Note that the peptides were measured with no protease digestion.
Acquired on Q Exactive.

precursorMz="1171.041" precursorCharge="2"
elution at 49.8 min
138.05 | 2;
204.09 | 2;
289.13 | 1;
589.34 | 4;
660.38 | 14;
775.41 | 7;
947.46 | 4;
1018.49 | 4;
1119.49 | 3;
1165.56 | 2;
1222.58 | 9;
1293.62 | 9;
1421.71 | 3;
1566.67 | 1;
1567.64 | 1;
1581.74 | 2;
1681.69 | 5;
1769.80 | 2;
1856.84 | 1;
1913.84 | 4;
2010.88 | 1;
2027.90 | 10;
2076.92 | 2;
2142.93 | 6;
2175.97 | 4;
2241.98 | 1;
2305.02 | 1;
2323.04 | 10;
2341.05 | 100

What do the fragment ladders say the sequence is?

The 2+ precursor at m/z 1171.041 corresponds to a neutral mass of 2340.067 Da.

y series, C-terminal residue first, counted from water plus a proton (19.018):
y? 589.34: +570.32 = an unread stretch
y? 660.38: +71.04 = A
y? 775.41: +115.03 = D
y? 947.46: +172.05 = a gap (could be D + G, in either order)
y? 1018.49: +71.03 = A
y? 1165.56: +147.07 = F
y? 1222.58: +57.02 = G
y? 1293.62: +71.04 = A
y? 1421.71: +128.09 = K
y? 1581.74: +160.03 = C(+57.02)
y? 1769.80: +188.06 = a gap (could be G + M, or S + T, in either order)
y? 1856.84: +87.04 = S
y? 1913.84: +57.00 = G
y? 2027.90: +114.06 = N
y? 2142.93: +115.03 = D
y? 2241.98: +99.05 = V
Remainder from the last y ion to MH+: 99.09 = V

b series | from N-terminus | start H+ (1.007):
b? 1119.49: +1118.48 = an unread stretch
b? 1566.67: +447.18 = an unread stretch
b? 1681.69: +115.02 = D
b? 2076.92: +395.23 = an unread stretch
b? 2175.97: +99.05 = V
Last b -> MH+ - H2O (whole peptide): 147.09 = F

Given the precursor mass, the b ion at 2076.92 and the y ion at 589.34 break bonds that are 324.18 apart: an unread stretch

Together the steps give VVDNGS<188.06>C[Carbamidomethyl]KAGFA<172.05>DA<324.18>VF, with each open stretch written as its mass.

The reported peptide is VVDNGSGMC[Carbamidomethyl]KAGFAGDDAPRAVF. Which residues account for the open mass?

188.06 Da is GM, whose residues add up to 188.062.
172.05 Da is GD, whose residues add up to 172.048.
324.18 Da is PRA, whose residues add up to 324.191.
Total: 2340.063 Da calculated, 2340.067 Da from the precursor.

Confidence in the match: 99%
Ion assignments: 589.34: y5; 660.38: y6; 775.41: y7; 947.46: y9; 1018.49: y10; 1165.56: y11; 1222.58: y12; 1293.62: y13; 1421.71: y14; 1581.74: y15; 1769.80: y17; 1856.84: y18; 1913.84: y19; 2027.90: y20; 2142.93: y21; 2241.98: y22; 1119.49: b11; 1566.67: b16; 1681.69: b17; 2076.92: b21; 2175.97: b22; 2010.88: y20-NH3; 2341.05: precursor; 289.13: internal C[Carbamidomethyl]K